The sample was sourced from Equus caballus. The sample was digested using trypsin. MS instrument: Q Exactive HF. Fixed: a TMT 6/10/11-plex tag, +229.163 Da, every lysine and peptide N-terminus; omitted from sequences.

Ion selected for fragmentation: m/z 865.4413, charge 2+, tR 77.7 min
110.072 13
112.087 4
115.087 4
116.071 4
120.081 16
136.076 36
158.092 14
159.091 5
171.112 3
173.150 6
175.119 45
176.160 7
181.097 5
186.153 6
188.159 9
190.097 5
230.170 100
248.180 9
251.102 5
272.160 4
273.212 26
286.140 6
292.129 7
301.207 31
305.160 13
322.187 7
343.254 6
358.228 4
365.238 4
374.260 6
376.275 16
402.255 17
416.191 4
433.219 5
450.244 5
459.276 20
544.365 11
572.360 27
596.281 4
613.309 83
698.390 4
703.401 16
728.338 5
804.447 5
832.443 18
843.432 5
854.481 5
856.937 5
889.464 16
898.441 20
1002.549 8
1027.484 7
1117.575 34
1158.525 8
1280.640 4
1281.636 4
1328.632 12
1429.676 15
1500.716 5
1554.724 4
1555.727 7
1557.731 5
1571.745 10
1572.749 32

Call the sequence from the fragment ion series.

The precursor's neutral mass is 1728.868 Da, given m/z 865.4413 and charge 2+.

Series: y; read from: C-terminus; start: water plus a proton (19.018):
y1 175.119: +156.101 = R
y2 322.187: +147.068 = F
y3 450.244: +128.057 = Q
y4 613.309: +163.065 = Y
y5 728.338: +115.029 = D
y7 898.441: +170.103 = possibly A + V, or G + L/I
y8 1027.484: +129.043 = E
y9 1158.525: +131.041 = M
y11 1328.632: +170.107 = possibly A + V, or G + L/I
y12 1429.676: +101.044 = T
Last y ion to MH+: 300.20 = A with the terminal +229.16

With a proton (1.007) as the starting point, the b ladder from the N-terminus reads:
b1 301.207: +300.200 = A with the terminal +229.16
b2 402.255: +101.048 = T
b3 459.276: +57.021 = G
b4 572.360: +113.084 = L/I
b5 703.401: +131.041 = M
b6 832.443: +129.042 = E
b7 889.464: +57.021 = G
b8 1002.549: +113.085 = L/I
b9 1117.575: +115.026 = D
b10 1280.640: +163.065 = Y
From the final b ion to the whole peptide (MH+ minus water): 431.22 = residues not identified by this step

The peptide ATGLMEGLDYQFR is the match, with a theoretical mass of 1728.871 Da. The masses do not tell L from I, so that choice is not read from the ladders.

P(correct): 99%
Peak assignments: 175.12 y_1, 322.19 y_2, 450.24 y_3, 613.31 y_4, 728.34 y_5, 898.44 y_7, 1027.48 y_8, 1158.53 y_9, 1328.63 y_11, 1429.68 y_12, 301.21 b_1, 402.26 b_2, 459.28 b_3, 572.36 b_4, 703.40 b_5, 832.44 b_6, 889.46 b_7, 1002.55 b_8, 1117.58 b_9, 1280.64 b_10, 158.09 y_1-NH3, 305.16 y_2-NH3, 433.22 y_3-NH3, 596.28 y_4-NH3, 273.21 a_1, 374.26 a_2, 544.37 a_4, 804.45 a_6, 171.11 internal-GL, 272.16 internal-TGL, 286.14 internal-GLD, 292.13 internal-YQ, 112.09 Imm-R-NH3, 120.08 Imm-F, 136.08 Imm-Y, 230.17 whole tag, 1281.64 b_10 13C